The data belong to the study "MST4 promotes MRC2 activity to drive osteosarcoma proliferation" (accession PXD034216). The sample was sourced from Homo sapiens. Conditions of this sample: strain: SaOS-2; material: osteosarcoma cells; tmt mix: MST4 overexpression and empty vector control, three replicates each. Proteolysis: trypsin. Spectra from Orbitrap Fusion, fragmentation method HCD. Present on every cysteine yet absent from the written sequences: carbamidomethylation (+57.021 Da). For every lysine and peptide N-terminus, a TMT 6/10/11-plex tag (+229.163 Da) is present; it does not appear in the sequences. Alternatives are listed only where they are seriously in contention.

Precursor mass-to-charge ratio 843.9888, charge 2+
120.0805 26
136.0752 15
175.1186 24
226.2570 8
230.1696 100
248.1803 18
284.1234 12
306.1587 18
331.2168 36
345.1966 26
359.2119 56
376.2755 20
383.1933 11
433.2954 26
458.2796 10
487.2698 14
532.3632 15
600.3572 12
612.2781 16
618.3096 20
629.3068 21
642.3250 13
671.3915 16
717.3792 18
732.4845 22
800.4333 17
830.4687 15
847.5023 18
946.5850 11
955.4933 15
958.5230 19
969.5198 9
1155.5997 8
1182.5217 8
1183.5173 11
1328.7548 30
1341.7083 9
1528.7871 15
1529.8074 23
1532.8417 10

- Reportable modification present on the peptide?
  No reportable modification.

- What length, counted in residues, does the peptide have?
  A total of 12 residues.

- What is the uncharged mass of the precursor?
  (m/z − 1.00728) × 2 = 1685.963 Da.

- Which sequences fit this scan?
  EPGEVVDSLVGK
Chance of being right: 0.99
Could also be: none found

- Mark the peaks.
  230.17 intact tag | 359.21 b1+ | 331.22 a1+ | 1328.75 y11+ | 433.30 y2+ | 732.48 y5+ | 376.28 y1+ | 847.50 y6+ | 532.36 y3+ | 955.49 b7+ | 830.47 y6-NH3+ | 642.33 b4+ | 284.12 internal PGE | 383.19 internal PGEV | 946.59 y7+ | 1155.60 b9+

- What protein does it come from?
  Spindlin-1 (SPIN1, Q9Y657), residues 205 to 216 (other genes whose proteins hold it: 1).

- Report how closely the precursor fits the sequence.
  The m/z should be 843.9875 in theory, so the error is +1.5 ppm.

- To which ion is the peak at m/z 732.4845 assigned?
  The signal at m/z 732.4845 corresponds to y5+, namely the last 5 residues (SLVGK), charge 1+.